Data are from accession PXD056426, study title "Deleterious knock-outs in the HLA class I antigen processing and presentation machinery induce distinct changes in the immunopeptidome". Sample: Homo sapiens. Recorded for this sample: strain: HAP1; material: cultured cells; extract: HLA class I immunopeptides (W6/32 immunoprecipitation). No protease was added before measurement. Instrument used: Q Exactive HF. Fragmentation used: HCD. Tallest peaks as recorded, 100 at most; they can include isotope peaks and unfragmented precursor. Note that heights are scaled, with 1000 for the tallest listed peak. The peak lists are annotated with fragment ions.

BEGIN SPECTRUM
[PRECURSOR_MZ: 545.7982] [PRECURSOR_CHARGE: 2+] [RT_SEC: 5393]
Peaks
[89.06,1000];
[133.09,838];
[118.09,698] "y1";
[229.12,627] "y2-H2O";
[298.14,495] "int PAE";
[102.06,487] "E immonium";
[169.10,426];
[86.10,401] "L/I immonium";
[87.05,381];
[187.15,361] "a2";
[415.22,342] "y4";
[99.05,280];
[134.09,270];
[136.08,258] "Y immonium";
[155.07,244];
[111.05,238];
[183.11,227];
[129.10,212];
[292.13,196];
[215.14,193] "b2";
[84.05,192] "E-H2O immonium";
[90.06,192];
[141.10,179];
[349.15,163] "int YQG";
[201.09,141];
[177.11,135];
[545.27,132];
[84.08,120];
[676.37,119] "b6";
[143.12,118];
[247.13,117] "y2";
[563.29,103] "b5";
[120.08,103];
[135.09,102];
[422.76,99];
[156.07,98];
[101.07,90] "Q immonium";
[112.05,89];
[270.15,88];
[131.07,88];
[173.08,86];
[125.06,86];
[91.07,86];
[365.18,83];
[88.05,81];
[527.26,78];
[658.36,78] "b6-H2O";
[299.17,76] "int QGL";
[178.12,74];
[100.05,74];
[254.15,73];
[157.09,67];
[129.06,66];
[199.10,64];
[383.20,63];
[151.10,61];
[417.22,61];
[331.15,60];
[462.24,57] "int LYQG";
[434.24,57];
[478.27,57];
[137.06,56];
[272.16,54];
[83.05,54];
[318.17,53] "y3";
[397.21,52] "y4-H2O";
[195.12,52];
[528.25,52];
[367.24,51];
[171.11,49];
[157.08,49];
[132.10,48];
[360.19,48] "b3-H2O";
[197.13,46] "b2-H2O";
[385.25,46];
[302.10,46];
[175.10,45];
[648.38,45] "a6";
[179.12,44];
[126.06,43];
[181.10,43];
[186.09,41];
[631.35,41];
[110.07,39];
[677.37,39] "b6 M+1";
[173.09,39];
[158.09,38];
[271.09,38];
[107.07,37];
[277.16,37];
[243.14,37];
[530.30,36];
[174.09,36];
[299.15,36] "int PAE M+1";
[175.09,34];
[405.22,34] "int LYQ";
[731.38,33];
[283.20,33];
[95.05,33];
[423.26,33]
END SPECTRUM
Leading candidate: TLYQGLPAEV (0.99)
Mods: none | Molecular formula: C50H79N11O16 | Intensity explained: 38% | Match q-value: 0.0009 | Source protein: Volume-regulated anion channel subunit LRRC8E (LRRC8E, Q6NSJ5) | Protein positions: 780-789 | Protein's organism: Homo sapiens | Neutral mass: 1089.582 Da | Order taken from the database: T1-L2, Y3-G5